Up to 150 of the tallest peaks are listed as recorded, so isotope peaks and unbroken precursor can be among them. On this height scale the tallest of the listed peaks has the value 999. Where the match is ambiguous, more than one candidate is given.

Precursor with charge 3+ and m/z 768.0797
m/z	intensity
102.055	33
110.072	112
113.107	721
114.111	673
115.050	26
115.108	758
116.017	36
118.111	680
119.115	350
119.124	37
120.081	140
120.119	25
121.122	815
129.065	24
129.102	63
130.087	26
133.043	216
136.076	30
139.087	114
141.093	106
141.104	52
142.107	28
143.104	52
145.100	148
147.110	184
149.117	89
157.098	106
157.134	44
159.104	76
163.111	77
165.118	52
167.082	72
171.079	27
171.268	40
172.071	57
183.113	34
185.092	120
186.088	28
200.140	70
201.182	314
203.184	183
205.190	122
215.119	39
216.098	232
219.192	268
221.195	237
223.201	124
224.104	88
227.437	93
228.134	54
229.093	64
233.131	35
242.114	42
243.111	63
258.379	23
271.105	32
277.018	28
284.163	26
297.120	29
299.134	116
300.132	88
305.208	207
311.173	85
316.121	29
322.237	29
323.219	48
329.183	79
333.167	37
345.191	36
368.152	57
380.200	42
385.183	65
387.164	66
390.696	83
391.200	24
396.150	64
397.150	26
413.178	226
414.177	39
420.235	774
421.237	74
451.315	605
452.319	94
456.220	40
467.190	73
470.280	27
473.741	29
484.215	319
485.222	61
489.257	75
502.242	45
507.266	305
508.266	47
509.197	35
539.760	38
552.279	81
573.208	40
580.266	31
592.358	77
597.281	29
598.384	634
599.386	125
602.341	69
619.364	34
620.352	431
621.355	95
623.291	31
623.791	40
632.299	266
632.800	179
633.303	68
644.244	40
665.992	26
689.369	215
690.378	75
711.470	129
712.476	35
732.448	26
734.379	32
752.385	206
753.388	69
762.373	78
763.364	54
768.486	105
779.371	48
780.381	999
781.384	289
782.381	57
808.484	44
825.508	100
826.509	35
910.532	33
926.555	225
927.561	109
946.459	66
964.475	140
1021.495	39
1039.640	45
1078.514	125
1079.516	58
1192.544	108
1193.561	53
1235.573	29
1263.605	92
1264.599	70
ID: (+304.21)-N(+0.98)SLC(+57.02)PSGGNAITNLFK(+304.21) (99%)
Modifications: an iTRAQ 8-plex tag on the N-terminus, deamidation on N1, carbamidomethylation on C4 and an iTRAQ 8-plex tag on K16
Chemical formula: C86[13C]14H164N26[15N]2O31S
Calculated mass: 2301.2248 Da
Explained intensity: 67%
Cleavages seen: 14 of 15
Measured neutral mass: 2301.217 Da
Residues whose order the peaks leave open: P5-S6
Annotated peaks:
m/z 451.315: y1 +K(+304.21)
m/z 598.384: y2 +F
m/z 711.470: y3 +L
m/z 825.508: y4 +N
m/z 926.555: y5 +T
m/z 1039.640: y6 +I
m/z 420.235: b1 +(+304.21)-N(+0.98)
m/z 507.266: b2 +S
m/z 620.352: b3 +L
m/z 780.381: b4 +C(+57.02)
m/z 964.475: b6 +PS
m/z 1021.495: b7 +G
m/z 1078.514: b8 +G
m/z 1192.544: b9 +N
m/z 1263.605: b10 +A
m/z 808.484: y4-NH3
m/z 489.257: b2-H2O
m/z 602.341: b3-H2O
m/z 762.373: b4-H2O
m/z 763.364: b4-NH3
m/z 946.459: b6-H2O
m/z 592.358: a3
m/z 752.385: a4
m/z 115.050: internal GG
m/z 157.098: internal PS-CO
m/z 167.082: internal PS-H2O
m/z 172.071: internal GN
m/z 185.092: internal PS
m/z 186.088: internal NA
m/z 200.140: internal NL-CO
m/z 216.098: internal TN
m/z 228.134: internal NL
m/z 229.093: internal GGN
m/z 299.134: internal PSGG
m/z 316.121: internal SGGN
m/z 413.178: internal PSGGN
m/z 484.215: internal PSGGNA
m/z 133.043: imm C(cam)
m/z 113.107: reporter ion
m/z 114.111: reporter ion
m/z 115.108: reporter ion
m/z 118.111: reporter ion
m/z 119.115: reporter ion
m/z 120.119: reporter ion
m/z 121.122: reporter ion
m/z 414.177: internal PSGGN isotope
m/z 421.237: b1 isotope
m/z 452.319: y1 isotope
m/z 485.222: internal PSGGNA isotope
m/z 508.266: b2 isotope
m/z 599.386: y2 isotope
m/z 621.355: b3 isotope
m/z 712.476: y3 isotope
m/z 753.388: a4 isotope
m/z 781.384: b4 isotope
m/z 782.381: b4 2nd isotope
m/z 826.509: y4 isotope
m/z 927.561: y5 isotope
m/z 1079.516: b8 isotope
m/z 1264.599: b10 isotope

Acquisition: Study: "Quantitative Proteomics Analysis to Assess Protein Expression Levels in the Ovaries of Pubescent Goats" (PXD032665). Sampled organism(s): Capra hircus. Recorded for this sample: strain: Anhui white goat; material: ovary; itraq mix: prepubertal and pubertal ovaries. Protease used: trypsin. The instrument in this experiment was Q Exactive HF.